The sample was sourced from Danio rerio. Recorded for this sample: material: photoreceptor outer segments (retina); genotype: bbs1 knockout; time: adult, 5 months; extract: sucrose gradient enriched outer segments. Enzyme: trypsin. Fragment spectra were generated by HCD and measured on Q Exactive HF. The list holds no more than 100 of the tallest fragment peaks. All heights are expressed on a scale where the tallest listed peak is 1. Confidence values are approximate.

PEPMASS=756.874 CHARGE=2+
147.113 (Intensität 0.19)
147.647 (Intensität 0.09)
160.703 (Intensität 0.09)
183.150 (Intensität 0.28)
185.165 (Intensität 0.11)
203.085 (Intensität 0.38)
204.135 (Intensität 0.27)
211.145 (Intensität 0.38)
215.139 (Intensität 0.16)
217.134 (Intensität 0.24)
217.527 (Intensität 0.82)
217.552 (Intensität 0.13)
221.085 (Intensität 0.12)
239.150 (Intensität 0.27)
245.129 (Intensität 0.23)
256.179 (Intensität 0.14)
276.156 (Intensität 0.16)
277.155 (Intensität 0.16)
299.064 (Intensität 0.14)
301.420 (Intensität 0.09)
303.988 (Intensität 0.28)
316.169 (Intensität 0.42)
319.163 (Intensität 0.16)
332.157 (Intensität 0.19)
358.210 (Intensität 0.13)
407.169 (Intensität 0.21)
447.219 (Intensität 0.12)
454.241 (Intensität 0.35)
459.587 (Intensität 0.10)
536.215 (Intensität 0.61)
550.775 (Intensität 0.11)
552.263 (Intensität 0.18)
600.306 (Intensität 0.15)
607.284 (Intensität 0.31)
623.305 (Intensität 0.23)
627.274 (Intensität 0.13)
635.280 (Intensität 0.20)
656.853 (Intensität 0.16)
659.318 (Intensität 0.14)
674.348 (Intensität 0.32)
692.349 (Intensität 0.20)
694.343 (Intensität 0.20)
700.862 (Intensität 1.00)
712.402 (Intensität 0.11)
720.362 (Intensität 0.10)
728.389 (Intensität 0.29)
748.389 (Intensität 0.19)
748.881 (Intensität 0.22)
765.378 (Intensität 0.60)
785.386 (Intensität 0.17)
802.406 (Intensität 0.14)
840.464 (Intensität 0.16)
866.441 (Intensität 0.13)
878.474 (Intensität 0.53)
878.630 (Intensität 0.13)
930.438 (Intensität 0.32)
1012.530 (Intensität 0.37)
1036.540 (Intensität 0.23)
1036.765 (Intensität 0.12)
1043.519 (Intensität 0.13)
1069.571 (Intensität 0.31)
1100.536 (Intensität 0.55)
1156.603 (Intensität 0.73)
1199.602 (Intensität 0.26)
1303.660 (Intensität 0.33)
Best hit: VRC(+47.98)EVIAAAFEEK (0.90)
Elemental formula: C64H105N17O23S; Backbone bonds with an ion: 10 of 12; From protein: Phosphodiesterase (pde6c, Q6P4P8); Organism: Danio rerio; Precursor neutral mass: 1511.733 Da; Order not fixed by the main ion series: V1-R2, F10-E11
Fragment matches:
ion	m/z
y_1	147.113
b_2-NH3	239.150
b_2	256.179
y_2	276.156
b_3	407.169
b_4	536.215
y_4	552.263
a_5	607.284
y_5	623.305
b_5	635.280
y_6	694.343
y_7	765.378
y_8	878.474